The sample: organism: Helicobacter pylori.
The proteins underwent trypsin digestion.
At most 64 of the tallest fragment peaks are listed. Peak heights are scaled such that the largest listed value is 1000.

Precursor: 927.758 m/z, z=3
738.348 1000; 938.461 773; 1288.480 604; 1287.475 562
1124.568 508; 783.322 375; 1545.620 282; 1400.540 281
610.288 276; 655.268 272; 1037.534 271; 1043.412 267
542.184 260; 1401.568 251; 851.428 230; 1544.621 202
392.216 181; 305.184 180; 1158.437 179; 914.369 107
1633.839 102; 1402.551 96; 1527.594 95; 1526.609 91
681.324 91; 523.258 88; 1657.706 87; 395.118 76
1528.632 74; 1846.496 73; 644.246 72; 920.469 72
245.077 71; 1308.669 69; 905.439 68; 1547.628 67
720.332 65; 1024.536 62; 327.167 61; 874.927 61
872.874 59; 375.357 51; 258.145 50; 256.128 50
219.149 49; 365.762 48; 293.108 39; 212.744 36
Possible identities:
1) C[Pyro-carbamidomethyl]GGHFIQMEDEISGISVSLGASMSGTK, 0.70
2) anything else, 0.30
Precursor neutral mass: 2780.252 Da
Peak identities:
y3 305.184
y4 392.216
y5 523.258
y6 610.288
y7 681.324
y8 738.348
y9 851.428
y10 938.461
y11 1037.534
y12 1124.568
b4 395.118
b5 542.184
b6 655.268
b7 783.322
b8 914.369
b9 1043.412
b10 1158.437
b11 1287.475
b11 2+ 644.246
b14 1544.621
b15 1657.706
b16 2+ 872.874
y8-H2O 720.332
b14-H2O 1526.609
b14-NH3 1527.594
internal-ED 245.077
internal-ISG 258.145
b11 iso1 1288.480
b14 iso1 1545.620